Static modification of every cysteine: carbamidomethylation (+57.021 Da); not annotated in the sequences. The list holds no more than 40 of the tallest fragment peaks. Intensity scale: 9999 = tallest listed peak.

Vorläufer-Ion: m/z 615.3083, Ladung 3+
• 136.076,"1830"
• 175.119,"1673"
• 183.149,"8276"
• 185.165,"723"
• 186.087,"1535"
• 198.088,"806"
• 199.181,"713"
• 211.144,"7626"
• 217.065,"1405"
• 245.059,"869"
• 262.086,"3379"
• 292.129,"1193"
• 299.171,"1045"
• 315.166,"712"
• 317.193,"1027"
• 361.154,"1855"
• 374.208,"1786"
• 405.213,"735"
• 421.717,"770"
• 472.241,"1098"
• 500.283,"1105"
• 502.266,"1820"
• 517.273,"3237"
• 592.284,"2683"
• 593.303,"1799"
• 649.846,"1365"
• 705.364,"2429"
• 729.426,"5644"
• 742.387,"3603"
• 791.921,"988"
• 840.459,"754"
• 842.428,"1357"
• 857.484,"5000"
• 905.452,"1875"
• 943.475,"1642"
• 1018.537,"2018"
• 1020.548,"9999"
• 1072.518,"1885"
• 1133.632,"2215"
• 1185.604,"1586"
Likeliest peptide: M[Oxidation]NVGQILETHLGW[Dioxidation]AAR (prob. 85%)
Modifications: oxidation on M1 and dioxidation on W13; Formula: C79H126N24O25S; Error: -0.9 ppm; Share of listed intensity explained: 35%; Bonds covered: 11 of 15; Protein: DNA-directed RNA polymerase subunit beta (rpoB, Q0K606)
What each peak is: y1 (175.119), b2-CH4SO (198.088), b2-NH3 (245.059), b2 (262.086), internal-GQI (299.171), y3 (317.193), b3 (361.154), y7 2+ (421.717), y8 2+ (472.241), y5 (592.284), y10 2+ (593.303), y11 2+ (649.846), y6 (705.364), y13 2+ (742.387), y14 2+ (791.921), y7 (842.428), y8 (943.475), y9 (1072.518), y10 (1185.604)

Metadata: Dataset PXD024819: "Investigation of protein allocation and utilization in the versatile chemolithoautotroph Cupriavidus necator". The sample was prepared from Cupriavidus necator H16. Sample conditions: strain: H16 (DSM 428); genome: GCA_000009285.2; material: whole cells; setting: chemostat steady state; medium: minimal medium, ammonium limitation (fructose carbon source); dilution rate: 0.25 per hour. The peptides come from proteins digested with trypsin. Acquisition: HCD on Q Exactive HF.